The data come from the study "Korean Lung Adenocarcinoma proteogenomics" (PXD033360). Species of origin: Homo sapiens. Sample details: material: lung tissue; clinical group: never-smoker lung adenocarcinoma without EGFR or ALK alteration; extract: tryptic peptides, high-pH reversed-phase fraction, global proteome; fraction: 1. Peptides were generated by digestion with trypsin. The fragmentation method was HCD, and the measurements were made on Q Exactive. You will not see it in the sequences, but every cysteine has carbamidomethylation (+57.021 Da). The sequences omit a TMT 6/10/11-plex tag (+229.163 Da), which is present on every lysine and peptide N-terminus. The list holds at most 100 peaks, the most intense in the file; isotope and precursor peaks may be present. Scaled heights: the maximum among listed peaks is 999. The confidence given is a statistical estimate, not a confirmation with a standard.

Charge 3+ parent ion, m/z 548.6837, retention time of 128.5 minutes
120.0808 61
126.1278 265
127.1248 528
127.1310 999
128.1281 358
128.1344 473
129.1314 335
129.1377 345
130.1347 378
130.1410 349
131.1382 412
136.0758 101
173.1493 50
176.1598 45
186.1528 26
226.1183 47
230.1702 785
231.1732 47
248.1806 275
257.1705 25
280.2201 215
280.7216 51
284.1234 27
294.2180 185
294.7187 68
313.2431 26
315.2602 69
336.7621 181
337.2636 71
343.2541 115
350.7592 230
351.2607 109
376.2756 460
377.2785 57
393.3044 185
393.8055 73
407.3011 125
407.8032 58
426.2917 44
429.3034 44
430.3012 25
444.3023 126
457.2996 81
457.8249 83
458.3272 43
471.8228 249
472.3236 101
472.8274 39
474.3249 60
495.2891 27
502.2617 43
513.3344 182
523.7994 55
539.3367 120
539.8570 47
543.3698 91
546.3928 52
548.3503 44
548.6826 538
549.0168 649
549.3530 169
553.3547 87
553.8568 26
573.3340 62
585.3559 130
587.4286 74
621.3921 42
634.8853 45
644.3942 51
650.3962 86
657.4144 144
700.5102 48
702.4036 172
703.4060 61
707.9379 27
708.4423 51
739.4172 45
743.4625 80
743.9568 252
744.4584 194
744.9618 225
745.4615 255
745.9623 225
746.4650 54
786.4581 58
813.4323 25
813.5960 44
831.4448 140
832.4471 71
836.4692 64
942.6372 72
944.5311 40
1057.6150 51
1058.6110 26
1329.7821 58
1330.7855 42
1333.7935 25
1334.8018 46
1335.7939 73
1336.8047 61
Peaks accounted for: 376.2756 (y1 +K) | 539.3367 (y2 +Y) | 702.4036 (y3 +Y) | 831.4448 (y4 +E) | 944.5311 (y5 +I) | 1057.6150 (y6 +L) | 587.4286 (b1 +K) | 294.2180 (b1 2+) | 700.5102 (b2 +L) | 350.7592 (b2 2+) | 813.5960 (b3 +I) | 407.3011 (b3 2+) | 942.6372 (b4 +E) | 471.8228 (b4 2+) | 553.3547 (b5 2+ +Y) | 634.8853 (b6 2+ +Y) | 813.4323 (y4-H2O) | 548.6826 (precursor 3+) | 136.0758 (Y immonium) | 230.1702 (whole tag) | 126.1278 (tag reporter) | 127.1248 (tag reporter) | 127.1310 (tag reporter) | 128.1281 (tag reporter) | 128.1344 (tag reporter) | 129.1314 (tag reporter) | 129.1377 (tag reporter) | 130.1347 (tag reporter) | 130.1410 (tag reporter) | 131.1382 (tag reporter) | 231.1732 (whole tag iso1) | 294.7187 (b1 2+ iso1) | 351.2607 (b2 2+ iso1) | 377.2785 (y1 iso1) | 407.8032 (b3 2+ iso1) | 472.3236 (b4 2+ iso1) | 472.8274 (b4 2+ iso2) | 549.0168 (precursor 3+ iso1) | 549.3530 (precursor 3+ iso2) | 553.8568 (b5 2+ iso1) | 703.4060 (y3 iso1) | 832.4471 (y4 iso1) | 1058.6110 (y6 iso1)
Match: KLIEYYK, firm
Mass error: +1.6 ppm; Bond coverage: 6 of 6; Taxon: Homo sapiens; Observed mass: 1643.029 Da